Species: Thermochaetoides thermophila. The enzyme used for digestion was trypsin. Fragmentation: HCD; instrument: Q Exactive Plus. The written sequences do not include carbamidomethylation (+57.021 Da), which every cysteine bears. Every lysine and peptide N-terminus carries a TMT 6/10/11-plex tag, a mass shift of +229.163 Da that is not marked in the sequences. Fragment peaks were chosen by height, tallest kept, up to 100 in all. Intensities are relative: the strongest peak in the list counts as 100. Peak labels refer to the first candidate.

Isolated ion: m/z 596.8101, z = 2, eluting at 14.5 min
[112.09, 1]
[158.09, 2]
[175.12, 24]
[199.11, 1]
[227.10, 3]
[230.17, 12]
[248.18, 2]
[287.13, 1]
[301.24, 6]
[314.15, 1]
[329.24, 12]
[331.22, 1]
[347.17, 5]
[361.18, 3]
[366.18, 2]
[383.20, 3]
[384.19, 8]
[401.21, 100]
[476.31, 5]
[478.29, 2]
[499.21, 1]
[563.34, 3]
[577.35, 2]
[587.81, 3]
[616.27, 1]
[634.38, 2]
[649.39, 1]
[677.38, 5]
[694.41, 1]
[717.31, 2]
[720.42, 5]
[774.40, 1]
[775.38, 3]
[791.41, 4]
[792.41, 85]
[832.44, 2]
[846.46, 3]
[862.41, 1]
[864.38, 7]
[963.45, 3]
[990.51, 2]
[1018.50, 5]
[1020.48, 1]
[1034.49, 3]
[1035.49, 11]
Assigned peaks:
175.12 → y1 +R
401.21 → y3 +PE
717.31 → y6 +SND
864.38 → y7 +F
329.24 → b1 +V
476.31 → b2 +F
563.34 → b3 +S
677.38 → b4 +N
792.41 → b5 +D
1018.50 → b7 +PE
158.09 → y1-NH3
287.13 → y2-NH3
383.20 → y3-H2O
384.19 → y3-NH3
499.21 → y4-NH3
774.40 → b5-H2O
775.38 → b5-NH3
301.24 → a1
649.39 → a4
990.51 → a7
587.81 → precursor-H2O^2
199.11 → internal PE-CO
227.10 → internal PE
112.09 → Imm-R-NH3
230.17 → cleaved tag
Suggested sequence: VFSNDPER
Reliability: near certain
Chemical formula: C49[13C]4H82N13[15N]O17
Calculated mass: 1191.6087 Da
Intensity explained: 84%
Bond coverage: 6 of 7
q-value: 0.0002
Source protein: Probable alpha/beta-glucosidase agdC (CTHT_0050770, G0SD45)
Taxon: Chaetomium thermophilum